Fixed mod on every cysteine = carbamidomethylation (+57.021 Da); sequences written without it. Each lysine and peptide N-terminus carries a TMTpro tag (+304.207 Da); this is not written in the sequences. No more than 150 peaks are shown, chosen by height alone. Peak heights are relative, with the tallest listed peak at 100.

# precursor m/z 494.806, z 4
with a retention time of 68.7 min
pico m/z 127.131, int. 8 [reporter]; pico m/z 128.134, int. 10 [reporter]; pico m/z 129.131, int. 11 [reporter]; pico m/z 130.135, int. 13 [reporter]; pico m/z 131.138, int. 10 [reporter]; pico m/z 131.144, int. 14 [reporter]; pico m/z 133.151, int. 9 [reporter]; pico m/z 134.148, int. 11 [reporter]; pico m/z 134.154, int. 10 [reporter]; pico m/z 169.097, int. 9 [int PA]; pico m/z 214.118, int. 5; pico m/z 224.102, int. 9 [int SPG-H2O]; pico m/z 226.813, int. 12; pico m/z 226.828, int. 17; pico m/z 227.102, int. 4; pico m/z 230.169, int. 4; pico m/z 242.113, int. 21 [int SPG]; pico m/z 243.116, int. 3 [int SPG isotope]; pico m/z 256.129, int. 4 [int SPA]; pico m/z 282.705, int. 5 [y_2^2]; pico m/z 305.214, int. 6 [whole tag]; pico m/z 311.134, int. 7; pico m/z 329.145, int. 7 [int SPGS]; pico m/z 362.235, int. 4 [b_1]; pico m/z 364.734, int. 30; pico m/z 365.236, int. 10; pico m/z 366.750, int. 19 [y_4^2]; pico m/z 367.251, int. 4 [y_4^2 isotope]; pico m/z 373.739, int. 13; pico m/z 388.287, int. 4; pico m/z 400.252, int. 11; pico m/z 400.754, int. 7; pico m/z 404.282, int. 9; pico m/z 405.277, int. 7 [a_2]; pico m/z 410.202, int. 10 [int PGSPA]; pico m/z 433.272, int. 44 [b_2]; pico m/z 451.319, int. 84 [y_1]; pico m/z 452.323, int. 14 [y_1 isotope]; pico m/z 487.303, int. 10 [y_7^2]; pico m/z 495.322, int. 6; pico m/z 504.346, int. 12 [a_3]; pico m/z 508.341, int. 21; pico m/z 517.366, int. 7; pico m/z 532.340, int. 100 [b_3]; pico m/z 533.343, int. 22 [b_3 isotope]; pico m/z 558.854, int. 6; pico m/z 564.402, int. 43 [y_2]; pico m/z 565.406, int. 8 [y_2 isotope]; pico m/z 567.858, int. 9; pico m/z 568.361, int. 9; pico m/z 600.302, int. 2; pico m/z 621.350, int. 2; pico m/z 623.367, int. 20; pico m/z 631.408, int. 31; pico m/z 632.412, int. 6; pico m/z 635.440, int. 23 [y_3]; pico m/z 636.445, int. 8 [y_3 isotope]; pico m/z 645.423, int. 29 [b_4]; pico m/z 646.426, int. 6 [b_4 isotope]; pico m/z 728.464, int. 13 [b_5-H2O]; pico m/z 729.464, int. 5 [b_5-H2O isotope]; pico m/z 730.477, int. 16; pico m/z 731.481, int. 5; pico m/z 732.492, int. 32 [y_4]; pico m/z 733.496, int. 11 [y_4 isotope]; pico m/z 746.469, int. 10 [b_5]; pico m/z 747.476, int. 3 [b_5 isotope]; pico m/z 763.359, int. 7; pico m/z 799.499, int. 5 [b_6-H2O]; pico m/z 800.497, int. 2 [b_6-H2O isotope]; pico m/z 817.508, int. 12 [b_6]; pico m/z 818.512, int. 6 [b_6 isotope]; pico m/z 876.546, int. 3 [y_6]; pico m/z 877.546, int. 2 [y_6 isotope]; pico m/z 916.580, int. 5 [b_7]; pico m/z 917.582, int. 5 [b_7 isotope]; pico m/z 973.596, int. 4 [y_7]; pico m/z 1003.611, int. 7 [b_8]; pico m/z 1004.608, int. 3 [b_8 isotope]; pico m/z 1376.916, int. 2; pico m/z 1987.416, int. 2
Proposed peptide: GAVITAVSPGSPALK
Confidence: 0.99
Chemical formula: C77[13C]14H156N18[15N]4O25
Intensity explained: 72%
Bond coverage: 13 of 14
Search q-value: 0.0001
Species: Bdellovibrio bacteriovorus
Order not shown by the fragments: G10-S11

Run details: The sample comes from Bdellovibrio bacteriovorus HD100. Experimental condition: strain: HD100 and K-12 MG1655; material: cell pellet; genotype: wild type; medium: Ca/HEPES buffer. Digestion was done with trypsin. Note that the instrument was Orbitrap Fusion Lumos.